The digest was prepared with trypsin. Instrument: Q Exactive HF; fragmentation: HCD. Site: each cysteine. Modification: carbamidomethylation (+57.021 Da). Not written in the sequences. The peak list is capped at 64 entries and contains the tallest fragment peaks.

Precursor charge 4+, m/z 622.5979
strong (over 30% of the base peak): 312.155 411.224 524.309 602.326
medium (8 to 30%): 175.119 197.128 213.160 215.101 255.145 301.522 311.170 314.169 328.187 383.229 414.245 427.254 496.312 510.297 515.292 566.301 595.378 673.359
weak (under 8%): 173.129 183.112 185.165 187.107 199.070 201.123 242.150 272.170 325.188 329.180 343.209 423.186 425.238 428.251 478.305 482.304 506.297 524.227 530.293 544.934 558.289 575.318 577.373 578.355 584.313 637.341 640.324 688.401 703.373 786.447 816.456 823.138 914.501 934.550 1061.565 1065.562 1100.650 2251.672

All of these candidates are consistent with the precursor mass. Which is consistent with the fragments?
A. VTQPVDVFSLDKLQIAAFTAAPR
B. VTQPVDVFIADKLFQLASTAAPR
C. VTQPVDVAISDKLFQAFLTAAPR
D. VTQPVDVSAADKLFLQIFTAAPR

Candidate B.

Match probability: 0.99
Ions assigned:
- y1 +R, 175.119
- y2 +P, 272.170
- y3 +A, 343.209
- y4 +A, 414.245
- y5 +T, 515.292
- y6 +S, 602.326
- y7 +A, 673.359
- y8 +L, 786.447
- y9 +Q, 914.501
- y10 +F, 1061.565
- b2 +VT, 201.123
- b3 +Q, 329.180
- b6 +PVD, 640.324
- y2-NH3, 255.145
- y6-H2O, 584.313
- b2-H2O, 183.112
- b3-H2O, 311.170
- b3-NH3, 312.155
- a2, 173.129
- int VDV, 314.169
- int QPV, 325.188
- int PVDV, 411.224
- int IADK, 428.251
- int PVDVF, 558.289